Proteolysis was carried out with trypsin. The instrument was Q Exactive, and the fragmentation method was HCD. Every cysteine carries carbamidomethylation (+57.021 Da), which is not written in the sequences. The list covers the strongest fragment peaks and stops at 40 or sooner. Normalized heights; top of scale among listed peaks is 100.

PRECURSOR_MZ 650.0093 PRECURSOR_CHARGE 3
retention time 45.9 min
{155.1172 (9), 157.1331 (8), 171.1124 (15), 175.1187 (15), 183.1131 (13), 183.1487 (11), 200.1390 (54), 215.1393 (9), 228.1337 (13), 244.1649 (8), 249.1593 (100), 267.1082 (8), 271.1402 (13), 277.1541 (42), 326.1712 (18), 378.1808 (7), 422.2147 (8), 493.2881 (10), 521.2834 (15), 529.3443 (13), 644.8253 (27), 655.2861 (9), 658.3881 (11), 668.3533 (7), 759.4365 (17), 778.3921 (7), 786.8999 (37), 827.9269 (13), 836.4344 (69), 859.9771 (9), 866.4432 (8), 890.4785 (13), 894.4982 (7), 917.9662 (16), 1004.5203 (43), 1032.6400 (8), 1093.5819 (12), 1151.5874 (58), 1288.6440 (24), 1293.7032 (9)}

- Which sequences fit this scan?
  - LYVGNLHFNMTELQLR, confident, 99%

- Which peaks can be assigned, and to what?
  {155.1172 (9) ?, 157.1331 (8) ?, 171.1124 (15) ?, 175.1187 (15) y(1), 183.1131 (13) ?, 183.1487 (11) ?, 200.1390 (54) int. NL-28, 215.1393 (9) ?, 228.1337 (13) int. NL, 244.1649 (8) ?, 249.1593 (100) a(2), 267.1082 (8) ?, 271.1402 (13) int. VGN, 277.1541 (42) b(2), 326.1712 (18) ?, 378.1808 (7) ?, 422.2147 (8) int. GNLH, 493.2881 (10) ?, 521.2834 (15) ?, 529.3443 (13) y(4), 644.8253 (27) y(10)^2, 655.2861 (9) ?, 658.3881 (11) y(5), 668.3533 (7) ?, 759.4365 (17) y(6), 778.3921 (7) y(13)-17^2, 786.8999 (37) y(13)^2, 827.9269 (13) y(14)-17^2, 836.4344 (69) y(14)^2, 859.9771 (9) ?, 866.4432 (8) ?, 890.4785 (13) y(7), 894.4982 (7) ?, 917.9662 (16) y(15)^2, 1004.5203 (43) y(8), 1032.6400 (8) ?, 1093.5819 (12) ?, 1151.5874 (58) y(9), 1288.6440 (24) y(10), 1293.7032 (9) ?}

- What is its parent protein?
  RNA-binding protein 39 (LOC104224912, A0A1U7W8I2, Nicotiana sylvestris), residues 318 to 333 (shared; other genes: 1).